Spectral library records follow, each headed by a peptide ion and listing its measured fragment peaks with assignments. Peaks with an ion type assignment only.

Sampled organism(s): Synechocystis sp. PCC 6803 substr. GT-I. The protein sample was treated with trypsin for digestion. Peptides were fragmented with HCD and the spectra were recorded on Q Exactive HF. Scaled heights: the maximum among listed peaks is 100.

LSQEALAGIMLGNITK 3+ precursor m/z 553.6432
pic 129.102 / 5 = y(1)-H2O+
pic 130.086 / 4 = y(1)-NH3+
pic 143.118 / 13 = GI-CO internal
pic 147.113 / 9 = y(1)+
pic 157.134 / 2 = AL-CO internal
pic 171.113 / 5 = GI internal
pic 172.072 / 5 = GN internal
pic 173.129 / 7 = a(2)+
pic 185.128 / 3 = AL internal
pic 201.087 / 3 = EA internal
pic 201.123 / 6 = b(2)+
pic 216.098 / 7 = SQ internal
pic 217.137 / 22 = IM-CO internal
pic 230.150 / 4 = y(2)-H2O+
pic 242.150 / 6 = LAG internal
pic 245.132 / 9 = IM internal
pic 248.161 / 28 = y(2)+
pic 258.109 / 5 = QE internal
pic 285.156 / 17 = LGN internal
pic 296.160 / 2 = EAL-H2O internal
pic 302.153 / 4 = GIM internal
pic 311.171 / 4 = b(3)-H2O+
pic 313.186 / 2 = ALAG internal
pic 314.171 / 5 = EAL internal
pic 323.201 / 4 = y(6)++
pic 329.146 / 8 = QEA internal
pic 329.181 / 3 = b(3)+
pic 345.140 / 5 = SQE internal
pic 361.244 / 8 = y(3)+
pic 386.203 / 9 = GNIT internal
pic 388.720 / 8 = y(7)++
pic 398.239 / 4 = LGNI internal
pic 416.176 / 5 = SQEA internal
pic 416.198 / 4 = MLGN internal
pic 442.230 / 4 = QEAL internal
pic 458.226 / 5 = b(4)+
pic 475.288 / 8 = y(4)+
pic 501.270 / 3 = a(5)+
pic 511.251 / 10 = b(5)-H2O+
pic 515.284 / 2 = y(5)-NH3+
pic 529.260 / 20 = b(5)+
pic 532.309 / 100 = y(5)+
pic 614.350 / 3 = a(6)+
pic 624.334 / 7 = b(6)-H2O+
pic 642.346 / 16 = b(6)+
pic 645.393 / 89 = y(6)+
pic 713.383 / 5 = b(7)+
pic 742.409 / 8 = a(8)+
pic 752.394 / 13 = b(8)-H2O+
pic 758.421 / 2 = y(7)-H2O+
pic 759.408 / 2 = y(7)-NH3+
pic 770.404 / 43 = b(8)+
pic 776.434 / 87 = y(7)+
pic 855.491 / 4 = a(9)+
pic 865.479 / 4 = b(9)-H2O+
pic 883.491 / 13 = b(9)+
pic 889.516 / 5 = y(8)+
pic 946.540 / 15 = y(9)+
pic 1014.534 / 2 = b(10)+
pic 1017.575 / 7 = y(10)+
Confidence: almost certain

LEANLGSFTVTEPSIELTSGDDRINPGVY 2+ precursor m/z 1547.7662
pic 215.139 / 2 = a(2)+
pic 228.134 / 2 = NL internal
pic 243.134 / 6 = b(2)+
pic 254.150 / 8 = PGV internal
pic 269.124 / 2 = NPG internal
pic 281.149 / 2 = y(2)+
pic 297.119 / 2 = EAN-H2O internal
pic 299.171 / 2 = ANL internal
pic 314.171 / 3 = b(3)+
pic 315.129 / 4 = EAN internal
pic 368.193 / 4 = NPGV internal
pic 400.219 / 2 = a(4)+
pic 410.203 / 2 = b(4)-H2O+
pic 428.214 / 11 = b(4)+
pic 435.224 / 23 = y(4)+
pic 513.303 / 5 = a(5)+
pic 524.271 / 3 = b(5)-NH3+
pic 541.298 / 8 = b(5)+
pic 549.267 / 3 = y(5)+
pic 581.293 / 5 = b(6)-NH3+
pic 598.320 / 3 = b(6)+
pic 667.344 / 2 = b(7)-H2O+
pic 668.326 / 5 = b(7)-NH3+
pic 685.354 / 3 = b(7)+
pic 814.408 / 3 = b(8)-H2O+
pic 815.396 / 7 = b(8)-NH3+
pic 818.453 / 11 = y(7)+
pic 832.420 / 4 = b(8)+
pic 915.457 / 7 = b(9)-H2O+
pic 916.448 / 8 = b(9)-NH3+
pic 933.477 / 20 = b(9)+
pic 1014.527 / 8 = b(10)-H2O+
pic 1032.538 / 4 = b(10)+
pic 1048.506 / 2 = y(9)+
pic 1105.526 / 8 = y(10)+
pic 1115.573 / 4 = b(11)-H2O+
pic 1133.584 / 3 = b(11)+
pic 1192.559 / 13 = y(11)+
pic 1244.617 / 6 = b(12)-H2O+
pic 1245.615 / 6 = b(12)-H2O+ isotope
pic 1262.626 / 4 = b(12)+
pic 1293.607 / 15 = y(12)+
pic 1398.685 / 6 = b(27)-H2O++
pic 1406.690 / 12 = y(13)+
pic 1517.717 / 2 = y(14)-H2O+
pic 1518.729 / 2 = y(14)-H2O+ isotope
pic 1535.734 / 17 = y(14)+
pic 1648.817 / 4 = y(15)+
pic 1735.849 / 5 = y(16)+
pic 1814.891 / 4 = y(17)-H2O+
pic 1815.894 / 6 = y(17)-H2O+ isotope
pic 1832.905 / 100 = y(17)+
pic 1943.937 / 3 = y(18)-H2O+
pic 1961.947 / 17 = y(18)+
pic 2044.990 / 3 = y(19)-H2O+
pic 2062.997 / 43 = y(19)+
pic 2162.062 / 14 = b(21)+
pic 2246.096 / 2 = y(21)-NH3+
pic 2263.110 / 15 = y(21)+
pic 2410.189 / 6 = y(22)+
pic 2411.187 / 10 = y(22)+ isotope
pic 2497.211 / 4 = y(23)+
pic 2546.268 / 2 = b(24)+
pic 2547.259 / 3 = b(24)+ isotope
pic 2554.238 / 8 = y(24)+
pic 2555.238 / 14 = y(24)+ isotope
pic 2660.313 / 5 = b(25)+
pic 2661.313 / 9 = b(25)+ isotope
Confidence: almost certain

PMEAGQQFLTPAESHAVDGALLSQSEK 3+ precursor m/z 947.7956
pic 201.106 / 56 = a(2)+
pic 229.100 / 50 = b(2)+
pic 233.165 / 7 = FL-CO internal
pic 257.124 / 9 = QQ internal
pic 261.090 / 7 = ME internal
pic 261.160 / 10 = FL internal
pic 276.155 / 8 = y(2)+
pic 298.140 / 8 = PAE internal
pic 332.127 / 8 = MEA internal
pic 358.143 / 69 = b(3)+
pic 363.187 / 20 = y(3)+
pic 385.182 / 6 = AGQQ internal
pic 429.180 / 36 = b(4)+
pic 486.200 / 9 = b(5)+
pic 491.245 / 11 = y(4)+
pic 522.232 / 7 = PAESH internal
pic 578.278 / 37 = y(5)+
pic 593.268 / 10 = PAESHA internal
pic 614.260 / 23 = b(6)+
pic 677.851 / 17 = y(13)++
pic 691.362 / 21 = y(6)+
pic 721.366 / 14 = y(14)++
pic 742.318 / 21 = b(7)+
pic 785.887 / 5 = y(15)++
pic 786.392 / 7 = y(15)++ isotope
pic 804.449 / 14 = y(7)+
pic 812.875 / 10 = b(15)++
pic 813.376 / 11 = b(15)++ isotope
pic 848.392 / 17 = b(16)++
pic 860.929 / 6 = y(17)-H2O++
pic 869.933 / 100 = y(17)++
pic 889.386 / 21 = b(8)+
pic 897.927 / 8 = b(17)++
pic 911.451 / 6 = y(18)-H2O++
pic 915.438 / 44 = y(26)+++
pic 920.457 / 54 = y(18)++
pic 932.505 / 53 = y(9)+
pic 941.794 / 15 = parent-H2O+++
pic 942.123 / 30 = parent-NH3+++
pic 955.441 / 11 = b(18)++
pic 968.003 / 6 = y(19)-H2O++
pic 977.000 / 33 = y(19)++
pic 1002.470 / 19 = b(9)+
pic 1019.465 / 6 = b(20)++
pic 1042.026 / 7 = y(20)-NH3++
pic 1047.532 / 49 = y(10)+
pic 1050.534 / 49 = y(20)++
pic 1076.013 / 7 = b(21)++
pic 1085.508 / 13 = b(10)-H2O+
pic 1103.519 / 27 = b(10)+
pic 1105.552 / 10 = y(21)-H2O++
pic 1106.052 / 24 = y(21)-NH3++
pic 1114.564 / 23 = y(21)++
pic 1146.599 / 56 = y(11)+
pic 1169.590 / 6 = y(22)-H2O++
pic 1170.081 / 12 = y(22)-NH3++
pic 1178.593 / 8 = y(22)++
pic 1198.092 / 10 = y(23)-H2O++
pic 1207.104 / 36 = y(23)++
pic 1217.638 / 56 = y(12)+
pic 1242.620 / 30 = y(24)++
pic 1298.142 / 7 = y(25)-H2O++
pic 1307.145 / 31 = y(25)++
pic 1354.700 / 15 = y(13)+
pic 1400.651 / 8 = b(13)+
pic 1441.729 / 17 = y(14)+
pic 1487.685 / 7 = b(14)+
pic 1570.775 / 7 = y(15)+
pic 1720.849 / 6 = y(17)-H2O+
pic 1738.861 / 57 = y(17)+
pic 1839.908 / 13 = y(18)+
pic 1952.987 / 6 = y(19)+
Confidence: almost certain